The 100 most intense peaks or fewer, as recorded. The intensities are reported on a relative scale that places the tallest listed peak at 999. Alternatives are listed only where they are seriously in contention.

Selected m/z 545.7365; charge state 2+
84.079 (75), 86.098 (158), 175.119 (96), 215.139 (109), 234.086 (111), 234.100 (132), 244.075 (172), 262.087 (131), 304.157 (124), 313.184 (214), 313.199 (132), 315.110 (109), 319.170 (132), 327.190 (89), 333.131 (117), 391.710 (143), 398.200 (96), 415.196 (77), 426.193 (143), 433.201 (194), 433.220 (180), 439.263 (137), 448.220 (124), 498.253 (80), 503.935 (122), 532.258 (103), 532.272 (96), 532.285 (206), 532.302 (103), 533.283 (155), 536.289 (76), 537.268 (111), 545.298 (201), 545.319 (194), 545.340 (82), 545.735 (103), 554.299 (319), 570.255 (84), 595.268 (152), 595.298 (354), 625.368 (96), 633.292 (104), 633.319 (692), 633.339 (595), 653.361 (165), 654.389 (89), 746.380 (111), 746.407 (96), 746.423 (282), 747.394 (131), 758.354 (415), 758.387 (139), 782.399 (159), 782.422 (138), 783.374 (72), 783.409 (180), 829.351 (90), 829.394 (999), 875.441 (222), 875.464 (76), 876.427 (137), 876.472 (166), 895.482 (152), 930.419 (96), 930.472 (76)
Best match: C(+57.02)TAYFEGSR
Estimated probability: 99%
PTMs: carbamidomethylation on C1
Error: +3.2 ppm
Backbone bonds with an ion: 6 of 8
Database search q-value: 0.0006
From protein: Prolow-density lipoprotein receptor-related protein 1 (LRP1, Q07954)
Position in protein: 4330-4338
Precursor neutral mass: 1089.458 Da
Peak annotations: y1 (175.119) | b2-H2O (244.075) | b2 (262.087) | b3-H2O (315.110) | y3 (319.170) | y7++ (415.196) | y4 (448.220) | p++ (545.735) | y6 (758.354) | y7 (829.394) | y8 (930.419)

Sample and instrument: The sample analysed here came from Homo sapiens. Proteins were cut into peptides with trypsin. The mass spectrometer was TripleTOF 5600.